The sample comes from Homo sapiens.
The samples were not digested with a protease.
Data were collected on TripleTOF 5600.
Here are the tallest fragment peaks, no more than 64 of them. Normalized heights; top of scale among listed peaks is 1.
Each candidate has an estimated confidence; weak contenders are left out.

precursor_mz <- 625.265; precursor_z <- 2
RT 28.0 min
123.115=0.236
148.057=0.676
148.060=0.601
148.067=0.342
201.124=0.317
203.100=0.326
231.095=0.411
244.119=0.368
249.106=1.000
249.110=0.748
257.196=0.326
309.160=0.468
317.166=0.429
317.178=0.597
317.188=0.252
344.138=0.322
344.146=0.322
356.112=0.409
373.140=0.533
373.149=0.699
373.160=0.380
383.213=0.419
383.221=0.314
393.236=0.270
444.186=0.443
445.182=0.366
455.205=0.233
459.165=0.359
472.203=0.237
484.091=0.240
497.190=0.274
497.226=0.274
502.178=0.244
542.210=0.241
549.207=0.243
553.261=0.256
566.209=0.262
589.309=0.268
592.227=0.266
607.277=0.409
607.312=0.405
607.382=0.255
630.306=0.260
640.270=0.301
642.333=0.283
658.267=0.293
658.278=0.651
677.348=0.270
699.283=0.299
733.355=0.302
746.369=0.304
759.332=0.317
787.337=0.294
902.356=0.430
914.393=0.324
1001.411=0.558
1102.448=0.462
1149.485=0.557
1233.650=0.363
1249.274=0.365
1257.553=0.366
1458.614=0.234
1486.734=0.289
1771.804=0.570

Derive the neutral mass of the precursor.
By the relation M = (m/z − 1.00728) × 2, M is 1248.515 Da.

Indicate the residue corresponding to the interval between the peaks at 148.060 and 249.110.
A residue mass of 101.048, that of threonine (T), matches the observed gap of 101.050.

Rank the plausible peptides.
DAWADVEDVTE (confidence 0.99)

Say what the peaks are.
148.060 (y1), 231.095 (y2-H2O), 249.110 (y2), 344.146 (int(DVE)), 373.149 (b3), 444.186 (b4), 640.270 (b6-H2O), 658.278 (b6), 759.332 (a7), 787.337 (b7), 902.356 (b8), 1001.411 (b9), 1102.448 (b10)

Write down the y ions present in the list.
y1 and y2.

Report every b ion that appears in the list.
b3, b4, b6, b7, b8, b9 and b10.